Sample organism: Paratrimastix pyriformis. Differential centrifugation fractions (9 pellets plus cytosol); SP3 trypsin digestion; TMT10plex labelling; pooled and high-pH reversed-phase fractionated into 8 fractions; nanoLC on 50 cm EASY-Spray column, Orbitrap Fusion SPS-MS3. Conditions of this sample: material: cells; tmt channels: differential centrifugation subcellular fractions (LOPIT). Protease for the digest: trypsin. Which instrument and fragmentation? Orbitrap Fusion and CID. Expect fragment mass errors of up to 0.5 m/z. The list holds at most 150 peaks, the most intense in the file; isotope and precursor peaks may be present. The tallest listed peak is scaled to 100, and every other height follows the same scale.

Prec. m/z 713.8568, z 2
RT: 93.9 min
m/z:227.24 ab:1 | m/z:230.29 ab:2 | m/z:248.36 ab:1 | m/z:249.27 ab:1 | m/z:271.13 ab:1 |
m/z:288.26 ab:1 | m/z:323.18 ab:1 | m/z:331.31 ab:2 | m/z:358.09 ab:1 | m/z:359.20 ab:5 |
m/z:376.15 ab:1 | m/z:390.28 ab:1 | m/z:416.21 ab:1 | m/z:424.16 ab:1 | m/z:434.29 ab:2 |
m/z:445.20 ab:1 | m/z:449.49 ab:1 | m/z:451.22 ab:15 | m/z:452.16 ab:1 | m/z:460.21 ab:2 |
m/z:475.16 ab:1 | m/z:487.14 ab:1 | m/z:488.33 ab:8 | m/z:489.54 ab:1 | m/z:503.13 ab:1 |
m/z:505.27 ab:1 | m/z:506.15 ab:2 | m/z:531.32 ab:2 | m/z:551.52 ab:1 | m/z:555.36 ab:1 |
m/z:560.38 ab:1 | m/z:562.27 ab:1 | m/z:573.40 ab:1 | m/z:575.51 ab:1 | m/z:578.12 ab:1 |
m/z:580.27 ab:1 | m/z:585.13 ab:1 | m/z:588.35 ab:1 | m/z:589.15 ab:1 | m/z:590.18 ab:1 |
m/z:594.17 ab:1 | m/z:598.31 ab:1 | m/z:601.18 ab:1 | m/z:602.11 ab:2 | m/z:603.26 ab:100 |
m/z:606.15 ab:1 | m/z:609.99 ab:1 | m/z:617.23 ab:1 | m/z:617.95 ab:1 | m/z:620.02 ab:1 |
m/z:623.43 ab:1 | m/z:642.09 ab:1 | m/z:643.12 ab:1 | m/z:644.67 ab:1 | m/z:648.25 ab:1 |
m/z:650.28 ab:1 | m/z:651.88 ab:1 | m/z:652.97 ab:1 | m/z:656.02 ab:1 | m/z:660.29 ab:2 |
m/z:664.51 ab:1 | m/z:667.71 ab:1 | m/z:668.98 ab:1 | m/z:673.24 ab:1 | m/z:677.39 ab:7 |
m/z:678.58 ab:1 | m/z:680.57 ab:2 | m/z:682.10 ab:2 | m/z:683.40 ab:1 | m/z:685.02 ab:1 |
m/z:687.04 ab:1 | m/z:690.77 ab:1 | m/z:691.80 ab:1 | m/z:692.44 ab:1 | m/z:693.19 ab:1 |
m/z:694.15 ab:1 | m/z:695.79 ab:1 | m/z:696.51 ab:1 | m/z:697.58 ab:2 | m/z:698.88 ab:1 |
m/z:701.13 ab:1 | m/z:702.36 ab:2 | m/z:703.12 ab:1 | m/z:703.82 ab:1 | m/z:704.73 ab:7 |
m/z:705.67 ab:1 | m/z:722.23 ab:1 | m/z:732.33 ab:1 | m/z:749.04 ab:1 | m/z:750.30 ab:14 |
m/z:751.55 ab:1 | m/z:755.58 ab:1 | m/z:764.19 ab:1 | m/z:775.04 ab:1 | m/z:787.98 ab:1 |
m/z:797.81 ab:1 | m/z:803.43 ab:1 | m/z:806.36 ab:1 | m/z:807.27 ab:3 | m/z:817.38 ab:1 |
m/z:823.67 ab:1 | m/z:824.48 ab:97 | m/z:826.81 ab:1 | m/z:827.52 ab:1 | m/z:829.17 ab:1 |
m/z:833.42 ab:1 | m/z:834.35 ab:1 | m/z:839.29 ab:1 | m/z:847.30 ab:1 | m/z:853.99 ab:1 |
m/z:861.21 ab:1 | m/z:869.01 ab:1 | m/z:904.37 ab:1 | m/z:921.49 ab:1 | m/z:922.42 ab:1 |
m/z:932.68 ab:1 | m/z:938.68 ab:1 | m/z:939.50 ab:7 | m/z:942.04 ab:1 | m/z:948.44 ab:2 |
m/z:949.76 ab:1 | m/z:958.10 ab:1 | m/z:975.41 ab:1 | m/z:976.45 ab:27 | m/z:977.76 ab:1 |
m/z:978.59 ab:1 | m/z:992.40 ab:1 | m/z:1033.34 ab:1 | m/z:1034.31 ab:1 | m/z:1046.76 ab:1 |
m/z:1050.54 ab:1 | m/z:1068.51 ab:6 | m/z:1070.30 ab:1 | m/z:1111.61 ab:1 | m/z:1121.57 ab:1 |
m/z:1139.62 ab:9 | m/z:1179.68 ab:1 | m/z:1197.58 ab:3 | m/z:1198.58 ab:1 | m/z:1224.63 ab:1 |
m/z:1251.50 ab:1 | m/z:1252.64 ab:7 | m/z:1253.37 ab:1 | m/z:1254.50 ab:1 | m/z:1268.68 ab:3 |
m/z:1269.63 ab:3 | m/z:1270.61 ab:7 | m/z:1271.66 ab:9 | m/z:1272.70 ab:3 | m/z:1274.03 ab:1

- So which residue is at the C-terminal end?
  Arginine, written R.

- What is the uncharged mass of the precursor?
  Evaluating 2 × (m/z − 1.00728) gives 1425.699 Da.

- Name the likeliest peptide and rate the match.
  1) [+229.1629]-EEDFPEYLR [firm]

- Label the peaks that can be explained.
  451.22 y3 +YLR; 677.39 y5 +PE; 824.48 y6 +F; 939.50 y7 +D; 1068.51 y8 +E; 359.20 b1 +[+229.1629]-E; 488.33 b2 +E; 603.26 b3 +D; 750.30 b4 +F; 976.45 b6 +PE; 1139.62 b7 +Y; 1252.64 b8 +L; 434.29 y3-NH3; 660.29 y5-NH3; 331.31 a1; 460.21 a2; 452.16 y3 iso1; 678.58 y5 iso1

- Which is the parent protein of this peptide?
  Long-chain primary alcohol dehydrogenase AdhA (PAPYR_3614, A0ABQ8UM26), residues 373 to 381.